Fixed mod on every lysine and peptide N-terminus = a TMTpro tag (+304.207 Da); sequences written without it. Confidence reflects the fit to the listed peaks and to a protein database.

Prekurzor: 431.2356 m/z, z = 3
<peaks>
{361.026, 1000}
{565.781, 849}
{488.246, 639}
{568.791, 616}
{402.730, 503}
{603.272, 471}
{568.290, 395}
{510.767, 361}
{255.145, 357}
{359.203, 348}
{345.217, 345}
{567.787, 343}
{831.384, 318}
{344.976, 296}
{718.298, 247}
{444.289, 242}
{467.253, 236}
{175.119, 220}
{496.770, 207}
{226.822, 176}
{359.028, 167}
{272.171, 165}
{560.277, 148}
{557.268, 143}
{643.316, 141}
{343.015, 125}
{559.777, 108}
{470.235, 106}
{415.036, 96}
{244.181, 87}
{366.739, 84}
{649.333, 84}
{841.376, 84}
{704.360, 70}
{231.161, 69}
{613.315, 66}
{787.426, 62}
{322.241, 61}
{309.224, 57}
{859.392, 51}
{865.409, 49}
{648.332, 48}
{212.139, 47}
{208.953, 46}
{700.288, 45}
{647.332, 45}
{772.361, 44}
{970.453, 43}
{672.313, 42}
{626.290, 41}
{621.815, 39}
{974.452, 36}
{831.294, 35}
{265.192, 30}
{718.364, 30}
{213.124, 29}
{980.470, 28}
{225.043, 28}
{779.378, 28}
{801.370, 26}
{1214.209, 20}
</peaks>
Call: RIDDESPR (prob. 99%)
Mods: only the fixed ones
Calculated mass: 1290.6853 Da
Mass error: -0.2 ppm
Explained intensity: 41%
Cleavages seen: 7 of 7
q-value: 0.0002
Fragment assignments:
<peaks>
{361.026, 1000} <n/a>
{565.781, 849} <n/a>
{488.246, 639} <y4>
{568.791, 616} <n/a>
{402.730, 503} <b4^2+>
{603.272, 471} <y5>
{568.290, 395} <n/a>
{510.767, 361} <b6^2+>
{255.145, 357} <y2-NH3>
{359.203, 348} <y3>
{345.217, 345} <b3^2+>
{567.787, 343} <n/a>
{831.384, 318} <y7>
{344.976, 296} <n/a>
{718.298, 247} <y6>
{444.289, 242} <n/a>
{467.253, 236} <b5^2+>
{175.119, 220} <y1>
{496.770, 207} <n/a>
{226.822, 176} <n/a>
{359.028, 167} <n/a>
{272.171, 165} <y2>
{560.277, 148} <n/a>
{557.268, 143} <n/a>
{643.316, 141} <n/a>
{343.015, 125} <n/a>
{559.777, 108} <n/a>
{470.235, 106} <y4-H2O>
{415.036, 96} <n/a>
{244.181, 87} <n/a>
{366.739, 84} <n/a>
{649.333, 84} <n/a>
{841.376, 84} <n/a>
{704.360, 70} <n/a>
{231.161, 69} <b1^2+>
{613.315, 66} <n/a>
{787.426, 62} <b4-NH3>
{322.241, 61} <n/a>
{309.224, 57} <n/a>
{859.392, 51} <n/a>
{865.409, 49} <n/a>
{648.332, 48} <n/a>
{212.139, 47} <n/a>
{208.953, 46} <n/a>
{700.288, 45} <y6-H2O>
{647.332, 45} <n/a>
{772.361, 44} <n/a>
{970.453, 43} <n/a>
{672.313, 42} <n/a>
{626.290, 41} <n/a>
{621.815, 39} <n/a>
{974.452, 36} <n/a>
{831.294, 35} <n/a>
{265.192, 30} <n/a>
{718.364, 30} <n/a>
{213.124, 29} <n/a>
{980.470, 28} <n/a>
{225.043, 28} <n/a>
{779.378, 28} <n/a>
{801.370, 26} <n/a>
{1214.209, 20} <n/a>
</peaks>

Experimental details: The sample originates from Bdellovibrio bacteriovorus HD100. Sample details: strain: HD100 and K-12 MG1655; material: cell pellet; genotype: wild type; medium: Ca/HEPES buffer. Enzymatic digestion was performed using trypsin. Recorded on Orbitrap Fusion Lumos.